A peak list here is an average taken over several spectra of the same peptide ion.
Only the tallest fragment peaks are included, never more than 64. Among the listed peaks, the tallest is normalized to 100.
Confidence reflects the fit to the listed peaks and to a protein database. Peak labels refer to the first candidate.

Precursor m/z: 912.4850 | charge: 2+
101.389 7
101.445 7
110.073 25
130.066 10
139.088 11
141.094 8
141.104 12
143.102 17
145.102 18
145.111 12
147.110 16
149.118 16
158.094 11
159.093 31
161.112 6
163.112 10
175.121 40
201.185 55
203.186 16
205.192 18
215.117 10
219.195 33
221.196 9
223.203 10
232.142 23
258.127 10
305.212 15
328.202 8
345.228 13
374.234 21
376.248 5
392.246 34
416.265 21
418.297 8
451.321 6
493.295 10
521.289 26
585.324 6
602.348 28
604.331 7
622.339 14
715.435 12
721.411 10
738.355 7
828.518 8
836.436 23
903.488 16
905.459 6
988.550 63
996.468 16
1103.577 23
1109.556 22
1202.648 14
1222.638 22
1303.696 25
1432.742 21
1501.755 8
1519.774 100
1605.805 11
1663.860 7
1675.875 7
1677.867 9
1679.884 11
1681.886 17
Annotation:
* 175.121 = y(1) +R
* 232.142 = y(2) +G
* 345.228 = y(3) +I
* 416.265 = y(4) +A
* 602.348 = y(5) +W
* 715.435 = y(6) +I
* 828.518 = y(7) +L
* 988.550 = y(8) +C[Carbamidomethyl]
* 1103.577 = y(9) +D
* 1202.648 = y(10) +V
* 1303.696 = y(11) +T
* 1432.742 = y(12) +E
* 392.246 = b(1) +[iTRAQ8plex]-S
* 521.289 = b(2) +E
* 622.339 = b(3) +T
* 721.411 = b(4) +V
* 836.436 = b(5) +D
* 996.468 = b(6) +C[Carbamidomethyl]
* 1109.556 = b(7) +L
* 1222.638 = b(8) +I
* 158.094 = y(1)-NH3
* 215.117 = y(2)-NH3
* 328.202 = y(3)-NH3
* 585.324 = y(5)-NH3
* 604.331 = b(3)-H2O
* 493.295 = a(2)
* 903.488 = parent-H2O(2+)
* 258.127 = internal-WA
* 159.093 = immonium W
* 305.212 = intact tag
Proposed peptide: [iTRAQ8plex]-SETVDC[Carbamidomethyl]LIWAIGR
Est. probability: 0.99
Alternatives: n/a
Modifications: an iTRAQ 8-plex tag on the N-terminus and carbamidomethylation on C6; Monoisotopic mass: 1822.9554 Da; Explained intensity: 52%; Bond coverage: 12 of 12; Residues whose order the peaks leave open: none

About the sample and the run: Sample origin: Escherichia coli. Method used for fragmentation: HCD.